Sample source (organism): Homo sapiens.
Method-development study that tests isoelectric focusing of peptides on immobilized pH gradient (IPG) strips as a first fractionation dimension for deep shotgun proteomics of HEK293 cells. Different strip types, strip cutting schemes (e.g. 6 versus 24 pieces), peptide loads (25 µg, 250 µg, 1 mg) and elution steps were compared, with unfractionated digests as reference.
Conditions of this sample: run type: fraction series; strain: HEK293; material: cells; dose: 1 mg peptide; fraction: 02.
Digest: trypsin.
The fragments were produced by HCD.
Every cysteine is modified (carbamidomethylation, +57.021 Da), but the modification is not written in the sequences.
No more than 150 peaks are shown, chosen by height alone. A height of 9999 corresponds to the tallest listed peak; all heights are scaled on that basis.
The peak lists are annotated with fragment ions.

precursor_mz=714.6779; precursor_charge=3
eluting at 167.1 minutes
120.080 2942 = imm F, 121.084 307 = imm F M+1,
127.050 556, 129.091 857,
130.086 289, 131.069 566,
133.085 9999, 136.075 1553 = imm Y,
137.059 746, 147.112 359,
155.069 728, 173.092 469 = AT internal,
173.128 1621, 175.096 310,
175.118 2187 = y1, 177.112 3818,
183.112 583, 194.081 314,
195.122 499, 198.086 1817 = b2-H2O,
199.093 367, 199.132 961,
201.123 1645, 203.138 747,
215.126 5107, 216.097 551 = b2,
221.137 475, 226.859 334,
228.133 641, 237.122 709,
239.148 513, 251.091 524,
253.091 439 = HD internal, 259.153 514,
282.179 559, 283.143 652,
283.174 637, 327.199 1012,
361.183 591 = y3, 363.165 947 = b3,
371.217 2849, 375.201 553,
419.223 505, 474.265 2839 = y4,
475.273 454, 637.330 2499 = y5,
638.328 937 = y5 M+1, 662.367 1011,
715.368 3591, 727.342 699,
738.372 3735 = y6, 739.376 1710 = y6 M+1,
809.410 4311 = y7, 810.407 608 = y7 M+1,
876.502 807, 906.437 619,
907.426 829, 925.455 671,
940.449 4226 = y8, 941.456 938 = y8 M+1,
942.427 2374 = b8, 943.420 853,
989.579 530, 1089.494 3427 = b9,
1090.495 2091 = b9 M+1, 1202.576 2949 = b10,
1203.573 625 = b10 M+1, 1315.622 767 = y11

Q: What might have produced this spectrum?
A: (carb)-TAFVVEHDFIMATYLADR
Reliability: 0.99

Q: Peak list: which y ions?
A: y1, y3, y4, y5, y6, y7, y8 and y11.

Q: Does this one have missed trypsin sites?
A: It has none.

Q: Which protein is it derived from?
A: ATP-binding cassette sub-family E member 1 (ABCE1, P61221), residues 514 to 531.